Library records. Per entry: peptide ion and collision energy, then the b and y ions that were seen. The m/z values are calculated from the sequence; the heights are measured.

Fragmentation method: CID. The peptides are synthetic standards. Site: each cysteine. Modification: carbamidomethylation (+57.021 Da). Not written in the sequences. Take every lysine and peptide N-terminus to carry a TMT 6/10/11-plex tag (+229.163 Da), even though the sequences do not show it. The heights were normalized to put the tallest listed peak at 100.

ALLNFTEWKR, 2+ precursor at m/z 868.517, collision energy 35
• 718.456  100 [y3]
• 1209.658  69 [y7]
• 1018.577  62 [b7]
• 414.291  55 [b2]
• 1322.742  50 [y8]
• 527.375  46 [b3]
• 1561.914  44 [b9]
• 847.499  43 [y4]
• 641.418  41 [b4]
• 1435.826  40 [y9]
• 301.207  35 [b1]
• 781.461  33 [b9^2]
• 1095.615  31 [y6]
• 948.546  30 [y5]
• 788.487  27 [b5]
• 889.534  15 [b6]
• 1204.656  10 [b8]
• 532.377  9 [y2]
• 661.875  8 [y8^2]
• 605.333  7 [y7^2]
• 474.777  2 [y5^2]
• 548.311  2 [y6^2]

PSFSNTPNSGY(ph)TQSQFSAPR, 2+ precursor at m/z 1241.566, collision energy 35
• 863.446  100 [b6]
• 1619.685  93 [y14]
• 762.398  59 [b5]
• 1161.574  48 [b9]
• 792.400  40 [y7]
• 1522.632  32 [y13]
• 1408.589  30 [y12]
• 561.323  29 [b3]
• 1074.542  29 [b8]
• 1021.506  28 [y9]
• 577.309  25 [y5]
• 1321.557  25 [y11]
• 648.355  22 [b4]
• 1218.595  18 [b10]
• 1720.733  17 [y15]
• 414.255  14 [b2]
• 1921.808  14 [y17]
• 430.241  13 [y4]
• 920.458  13 [y8]
• 1078.458  13 [y19^2]
• 1461.625  12 [b11]
• 1905.822  12 [b15]
• 705.368  11 [y6]
• 1690.731  11 [b13]
• 960.499  9 [b7]
• 1834.776  7 [y16]
• 1264.536  6 [y10]
• 1562.673  6 [b12]
• 704.798  3 [y12^2]
• 761.820  2 [y13^2]
• 810.346  2 [y14^2]
• 961.407  2 [y17^2]
• 1777.763  2 [b14]
• 1034.942  1 [y18^2]

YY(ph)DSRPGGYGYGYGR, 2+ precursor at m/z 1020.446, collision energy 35
• 751.290  100 [b3]
• 1289.602  72 [y12]
• 1046.469  28 [y10]
• 994.423  17 [b5]
• 672.310  13 [y6]
• 933.390  10 [b14^2]
• 393.234  5 [b1]
• 636.263  5 [b2]
• 645.305  5 [y12^2]
• 892.395  5 [y8]
• 949.416  5 [y9]
• 835.373  4 [y7]
• 1368.582  4 [b9]
• 1205.519  3 [b8]
• 1865.773  3 [b14]
• 452.225  2 [y4]
• 615.289  2 [y5]
• 838.322  2 [b4]
• 904.880  2 [b13^2]
• 1148.498  2 [b7]
• 1202.570  2 [y11]
• 1588.667  2 [b11]
• 574.752  1 [b7^2]
• 794.837  1 [b11^2]
• 824.333  1 [y14^2]
• 1404.629  1 [y13]
• 1425.604  1 [b10]
• 1647.659  1 [y14]
• 1808.752  1 [b13]

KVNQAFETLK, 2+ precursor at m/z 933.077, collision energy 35
• 587.428  100 [b1]
• 590.407  91 [y3]
• 1278.725  81 [y9]
• 1275.746  79 [b7]
• 1179.657  67 [y8]
• 376.276  66 [y1]
• 1489.878  58 [b9]
• 866.518  48 [y5]
• 1376.794  44 [b8]
• 800.539  43 [b3]
• 686.497  40 [b2]
• 688.901  40 [b8^2]
• 1146.703  38 [b6]
• 489.360  37 [y2]
• 719.450  37 [y4]
• 999.635  36 [b5]
• 638.377  27 [b7^2]
• 1065.614  24 [y7]
• 745.443  12 [b9^2]
• 937.556  11 [y6]
• 500.321  6 [b5^2]
• 573.855  5 [b6^2]
• 928.598  1 [b4]